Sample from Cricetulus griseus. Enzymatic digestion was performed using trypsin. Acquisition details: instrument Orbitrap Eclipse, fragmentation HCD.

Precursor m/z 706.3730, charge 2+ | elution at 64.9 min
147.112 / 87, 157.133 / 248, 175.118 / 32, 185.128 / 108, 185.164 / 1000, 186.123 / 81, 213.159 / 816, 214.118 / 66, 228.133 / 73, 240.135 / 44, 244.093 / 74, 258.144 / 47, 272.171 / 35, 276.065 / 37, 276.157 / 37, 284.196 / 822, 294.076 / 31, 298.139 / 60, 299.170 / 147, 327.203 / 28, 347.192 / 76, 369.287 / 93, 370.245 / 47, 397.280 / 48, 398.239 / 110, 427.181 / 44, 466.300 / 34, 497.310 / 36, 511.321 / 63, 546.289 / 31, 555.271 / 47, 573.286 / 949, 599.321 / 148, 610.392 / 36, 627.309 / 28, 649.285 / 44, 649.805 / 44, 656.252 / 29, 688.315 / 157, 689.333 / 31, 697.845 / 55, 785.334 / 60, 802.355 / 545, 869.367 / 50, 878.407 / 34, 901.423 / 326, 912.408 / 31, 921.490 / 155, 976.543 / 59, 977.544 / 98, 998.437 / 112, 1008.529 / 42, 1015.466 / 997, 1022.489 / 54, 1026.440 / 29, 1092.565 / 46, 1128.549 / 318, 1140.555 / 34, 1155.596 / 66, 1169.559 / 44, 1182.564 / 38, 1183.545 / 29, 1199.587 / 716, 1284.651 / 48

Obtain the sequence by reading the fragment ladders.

Precursor at m/z 706.3730 and 2+, hence neutral mass 1410.731 Da.

Take water plus a proton (19.018) as the start and read the y series from the C-terminus:
y1 147.112: +128.094 = K
y2 276.157: +129.045 = E
y3 347.192: +71.035 = A
y5 573.286: +226.094 = a gap consistent with E + P
y6 688.315: +115.029 = D
y7 802.355: +114.040 = N
y8 901.423: +99.068 = V
y9 1015.466: +114.043 = N
y10 1128.549: +113.083 = L/I
y11 1199.587: +71.038 = A
The gap from the last y ion to the whole peptide (MH+) is 212.15, which corresponds to a gap consistent with L/I + V

Series: b; read from: N-terminus; start: a proton (1.007):
b2 213.159: +212.152 = a gap consistent with L/I + V
b3 284.196: +71.037 = A
b4 397.280: +113.084 = L/I
b5 511.321: +114.041 = N
b6 610.392: +99.071 = V

From these steps alone: <212.152>ALNVND<226.094>AEK. L = Leu or Ile.

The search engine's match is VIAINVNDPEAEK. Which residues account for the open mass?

VI accounts for the 212.152 gap (calc. 212.152).
PE accounts for the 226.094 gap (calc. 226.095).
Calculated mass 1410.735 Da; observed 1410.731 Da.

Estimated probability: 0.99
Matched peaks:
147.112,y(1)
276.157,y(2)
347.192,y(3)
573.286,y(5)
688.315,y(6)
802.355,y(7)
901.423,y(8)
1015.466,y(9)
1128.549,y(10)
1199.587,y(11)
213.159,b(2)
284.196,b(3)
397.280,b(4)
511.321,b(5)
610.392,b(6)
258.144,y(2)-18
555.271,y(5)-18
785.334,y(7)-17
998.437,y(9)-17
1182.564,y(11)-17
185.164,a(2)
369.287,a(4)
157.133,internal IA-28
185.128,internal IA
186.123,internal NV-28
214.118,internal NV
228.133,internal IN
298.139,internal PEA
299.170,internal AIN
327.203,internal INV
398.239,internal AINV
427.181,internal PEAE